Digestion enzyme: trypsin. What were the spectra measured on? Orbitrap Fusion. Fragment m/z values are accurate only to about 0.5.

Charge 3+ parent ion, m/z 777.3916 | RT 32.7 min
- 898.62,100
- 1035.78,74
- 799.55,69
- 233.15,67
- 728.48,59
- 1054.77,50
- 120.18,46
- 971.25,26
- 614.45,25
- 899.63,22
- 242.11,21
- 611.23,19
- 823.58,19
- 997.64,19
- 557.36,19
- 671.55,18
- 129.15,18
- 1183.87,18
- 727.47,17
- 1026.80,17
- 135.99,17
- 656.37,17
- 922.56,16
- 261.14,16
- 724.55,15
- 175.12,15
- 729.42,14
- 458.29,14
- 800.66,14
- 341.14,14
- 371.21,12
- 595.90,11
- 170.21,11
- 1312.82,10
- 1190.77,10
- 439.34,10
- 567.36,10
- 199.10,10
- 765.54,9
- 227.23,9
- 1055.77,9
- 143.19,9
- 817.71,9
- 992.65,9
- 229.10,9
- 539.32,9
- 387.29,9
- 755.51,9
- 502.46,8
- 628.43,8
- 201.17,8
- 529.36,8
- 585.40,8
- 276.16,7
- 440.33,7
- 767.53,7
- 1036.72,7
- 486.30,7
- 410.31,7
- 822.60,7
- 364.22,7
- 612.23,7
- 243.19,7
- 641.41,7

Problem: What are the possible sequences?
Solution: FIEGSYTSYYDKVPLKYEK - confident, 99%

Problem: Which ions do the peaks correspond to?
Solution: y14(2+) 898.62 | y17(2+) 1035.78 | a2 233.15 | F immonium 120.18 | y16(2+) 971.25 | y1-18 129.15 | Y immonium 135.99 | b2 261.14 | y3 439.34 | y4 567.36 | y13(2+) 817.71 | y2 276.16